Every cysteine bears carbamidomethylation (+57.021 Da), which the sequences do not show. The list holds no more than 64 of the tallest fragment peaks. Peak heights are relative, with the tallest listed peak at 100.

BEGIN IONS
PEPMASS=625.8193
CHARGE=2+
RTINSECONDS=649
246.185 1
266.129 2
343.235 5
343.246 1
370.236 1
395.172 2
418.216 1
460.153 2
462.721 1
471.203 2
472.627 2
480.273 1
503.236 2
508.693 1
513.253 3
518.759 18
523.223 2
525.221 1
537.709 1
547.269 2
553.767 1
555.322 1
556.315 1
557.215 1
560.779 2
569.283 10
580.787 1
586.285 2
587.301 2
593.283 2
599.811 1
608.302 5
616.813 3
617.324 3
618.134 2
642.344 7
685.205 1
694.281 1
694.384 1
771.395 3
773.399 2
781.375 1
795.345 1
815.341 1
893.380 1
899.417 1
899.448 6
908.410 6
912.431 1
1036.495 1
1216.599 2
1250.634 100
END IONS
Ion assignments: 246.19 -> y(2) | 343.24 -> y(3) | 503.24 -> b(9)^2 | 518.76 -> y(9)^2 | 555.32 -> y(5) | 569.28 -> y(10)^2 | 616.81 -> precursor-H2O^2 | 642.34 -> y(6) | 771.40 -> y(7) | 899.45 -> y(8) | 908.41 -> b(8) | 1036.50 -> y(9) | 1250.63 -> precursor
Best candidate: LTHQESPDPVK (99%)
Modifications: none
Precursor error: -5.0 ppm
Intensity explained: 72%
Cleavages seen: 8 of 10
Organism: Caulobacter vibrioides
Observed mass: 1249.624 Da
Order not fixed by the main ion series: P7-D8, V10-K11

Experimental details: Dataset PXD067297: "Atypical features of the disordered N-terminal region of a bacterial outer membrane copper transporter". The origin of the sample is Caulobacter vibrioides NA1000. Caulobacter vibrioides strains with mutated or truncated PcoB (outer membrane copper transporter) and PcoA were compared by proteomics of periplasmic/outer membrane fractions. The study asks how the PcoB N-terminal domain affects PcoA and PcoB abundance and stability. Sample details: strain: NA1000; medium: PYE. The protease here was trypsin. The instrument in this experiment was timsTOF Pro.